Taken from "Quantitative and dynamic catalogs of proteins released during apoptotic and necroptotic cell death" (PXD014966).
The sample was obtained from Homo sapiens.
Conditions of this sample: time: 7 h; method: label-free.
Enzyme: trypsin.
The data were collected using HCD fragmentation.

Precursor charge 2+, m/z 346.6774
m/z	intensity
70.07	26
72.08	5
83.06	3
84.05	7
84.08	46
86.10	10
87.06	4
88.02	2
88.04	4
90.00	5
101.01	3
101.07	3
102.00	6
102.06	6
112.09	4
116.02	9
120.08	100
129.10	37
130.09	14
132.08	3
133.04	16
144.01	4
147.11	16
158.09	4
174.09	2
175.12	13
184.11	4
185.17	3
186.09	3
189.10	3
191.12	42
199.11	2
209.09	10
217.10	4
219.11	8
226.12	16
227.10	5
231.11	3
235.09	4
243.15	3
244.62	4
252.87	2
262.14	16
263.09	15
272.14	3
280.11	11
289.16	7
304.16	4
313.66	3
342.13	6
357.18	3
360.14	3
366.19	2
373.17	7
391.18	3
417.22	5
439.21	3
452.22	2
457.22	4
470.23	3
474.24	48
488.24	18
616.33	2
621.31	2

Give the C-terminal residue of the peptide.
R, arginine.

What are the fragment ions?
{"imm F": 120.08, "y5": 474.24, "a2": 191.12, "y1": 175.12, "b2": 219.11, "y3": 289.16, "imm Q-NH3": 84.05, "y4": 417.22, "imm R-NH3": 112.09, "y1-NH3": 158.09, "y5-NH3": 457.22, "imm Q": 101.07, "y3-NH3": 272.14, "y6": 621.31}

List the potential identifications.
1) AFGQGGR (95%)

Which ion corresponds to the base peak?
m/z 120.08 represents imm F, namely the immonium ion of phenylalanine.

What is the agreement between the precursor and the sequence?
Using the theoretical m/z of 346.6774, one obtains an error of +0.1 ppm.